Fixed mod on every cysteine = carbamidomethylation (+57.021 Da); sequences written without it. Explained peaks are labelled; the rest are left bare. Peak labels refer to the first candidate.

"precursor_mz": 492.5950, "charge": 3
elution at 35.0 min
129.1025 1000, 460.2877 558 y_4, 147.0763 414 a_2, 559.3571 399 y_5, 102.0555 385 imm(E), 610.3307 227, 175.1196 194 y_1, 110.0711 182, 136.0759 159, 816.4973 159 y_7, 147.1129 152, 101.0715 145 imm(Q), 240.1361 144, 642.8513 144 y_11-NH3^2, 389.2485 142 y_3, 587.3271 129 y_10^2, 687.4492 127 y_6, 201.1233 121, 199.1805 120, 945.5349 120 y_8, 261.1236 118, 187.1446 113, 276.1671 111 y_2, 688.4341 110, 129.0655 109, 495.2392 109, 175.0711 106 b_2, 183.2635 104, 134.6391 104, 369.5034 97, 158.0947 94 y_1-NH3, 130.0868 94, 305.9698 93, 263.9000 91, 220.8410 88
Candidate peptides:
#1 SSQDLEEKVAITR, probability 0.99
Modified residues: none
Formula: C61H106N18O24
Monoisotopic mass: 1474.7627 Da
Precursor mass error: +0.3 ppm
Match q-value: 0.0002
From protein: 2-oxoglutarate dehydrogenase-like, mitochondrial (OGDHL, Q9ULD0)
Species: Homo sapiens
Neutral mass: 1474.763 Da
Residues whose order the peaks leave open: D4-L5

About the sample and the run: The biological source of the sample is Homo sapiens. Conditions of this sample: run type: fraction series; material: kidney cortex biopsy, pooled; fraction: gel slice 07. Digestion: trypsin. Measurements were performed with Q Exactive HF as the instrument.